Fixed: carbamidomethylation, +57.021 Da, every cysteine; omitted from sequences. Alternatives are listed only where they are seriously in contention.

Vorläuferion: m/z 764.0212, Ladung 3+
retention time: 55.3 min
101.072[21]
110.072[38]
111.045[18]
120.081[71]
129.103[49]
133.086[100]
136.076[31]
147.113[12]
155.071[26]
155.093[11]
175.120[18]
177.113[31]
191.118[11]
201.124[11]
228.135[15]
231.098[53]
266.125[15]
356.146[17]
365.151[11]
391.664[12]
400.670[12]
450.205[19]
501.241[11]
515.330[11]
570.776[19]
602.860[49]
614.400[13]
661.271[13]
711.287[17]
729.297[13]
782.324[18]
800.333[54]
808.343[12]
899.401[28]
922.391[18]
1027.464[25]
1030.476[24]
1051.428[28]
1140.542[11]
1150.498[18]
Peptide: HQDFNSAVQLVENFCRNPD (almost certain)
Mods: only the fixed ones; Theoretical neutral mass: 2289.0233 Da; Protein: Prothrombin (F2, P00734); Order taken from the database: H1-Q2, D3-S6, R16-N17, P18-D19
Annotated peaks:
- 231.098: y2
- 501.241: y4
- 661.271: y5
- 808.343: y6
- 922.391: y7
- 1051.428: y8
- 1150.498: y9
- 266.125: b2
- 729.297: b6
- 365.151: b6^2
- 800.333: b7
- 400.670: b7^2
- 899.401: b8
- 450.205: b8^2
- 1027.464: b9
- 1140.542: b10
- 570.776: b10^2
- 1030.476: b17^2
- 711.287: b6-H2O
- 356.146: b6-H2O^2
- 782.324: b7-H2O
- 391.664: b7-H2O^2
- 228.135: internal VQ
- 101.072: imm(Q)
- 110.072: imm(H)
- 120.081: imm(F)

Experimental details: The specimen is from Homo sapiens. Recorded for this sample: material: plasma; extract: strong anion exchange eluate, 1.6 M NaCl, chondroitinase ABC; method: Q Exactive, HCD. Fragmentation method: HCD.